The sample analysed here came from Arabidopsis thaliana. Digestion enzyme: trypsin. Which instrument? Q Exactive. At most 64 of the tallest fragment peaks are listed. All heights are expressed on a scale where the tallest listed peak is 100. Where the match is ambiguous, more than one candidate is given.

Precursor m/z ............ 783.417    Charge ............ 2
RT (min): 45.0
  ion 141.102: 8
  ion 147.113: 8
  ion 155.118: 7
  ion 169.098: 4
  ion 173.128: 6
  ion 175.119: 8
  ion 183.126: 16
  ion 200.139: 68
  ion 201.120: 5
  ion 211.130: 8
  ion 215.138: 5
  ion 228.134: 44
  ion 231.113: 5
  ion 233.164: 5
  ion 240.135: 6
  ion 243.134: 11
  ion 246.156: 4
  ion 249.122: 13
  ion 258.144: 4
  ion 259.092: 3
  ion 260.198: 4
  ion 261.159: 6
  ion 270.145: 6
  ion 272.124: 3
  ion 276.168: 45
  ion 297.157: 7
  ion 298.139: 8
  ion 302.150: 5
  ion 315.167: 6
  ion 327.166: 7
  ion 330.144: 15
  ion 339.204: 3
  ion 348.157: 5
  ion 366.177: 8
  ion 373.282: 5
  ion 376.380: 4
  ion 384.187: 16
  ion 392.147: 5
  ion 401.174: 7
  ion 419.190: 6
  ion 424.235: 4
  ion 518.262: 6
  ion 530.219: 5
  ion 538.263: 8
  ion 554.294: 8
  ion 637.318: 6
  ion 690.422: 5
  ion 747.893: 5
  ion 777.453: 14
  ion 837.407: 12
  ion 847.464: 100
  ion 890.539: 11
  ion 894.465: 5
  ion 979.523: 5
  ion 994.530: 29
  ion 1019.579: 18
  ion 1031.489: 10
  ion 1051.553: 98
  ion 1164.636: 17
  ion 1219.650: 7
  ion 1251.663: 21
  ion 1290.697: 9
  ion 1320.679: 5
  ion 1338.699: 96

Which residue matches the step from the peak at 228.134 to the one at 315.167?
The peaks are 87.033 apart, matching serine (S) with residue mass 87.032.

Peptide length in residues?
The peptide is 14 residues long.

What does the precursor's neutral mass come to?
1564.819 Da, found by subtracting 1.00728 from the m/z and multiplying the difference by 2.

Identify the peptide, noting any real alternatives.
- NISSLGFPLVFDTR 99%

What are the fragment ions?
- 175.119: y1
- 200.139: a2
- 228.134: b2
- 240.135: internal-SLG-H2O
- 258.144: internal-SLG
- 276.168: y2
- 297.157: b3-H2O
- 298.139: b3-NH3
- 302.150: internal-GFP
- 315.167: b3
- 384.187: b4-H2O
- 424.235: y7++
- 538.263: y4
- 554.294: b6-H2O
- 637.318: y5
- 847.464: y7
- 994.530: y8
- 1051.553: y9
- 1164.636: y10
- 1251.663: y11
- 1320.679: y12-H2O
- 1338.699: y12
Probable co-eluting peptide: EFAAEEISSMVLIK (2+, m/z 783.91): y1 147.113, y2 260.198, b3 348.157, y3 373.282, b4 419.190, y6 690.422, y7 777.453, y8 890.539, y9 1019.579, y11 1219.650, y12 1290.697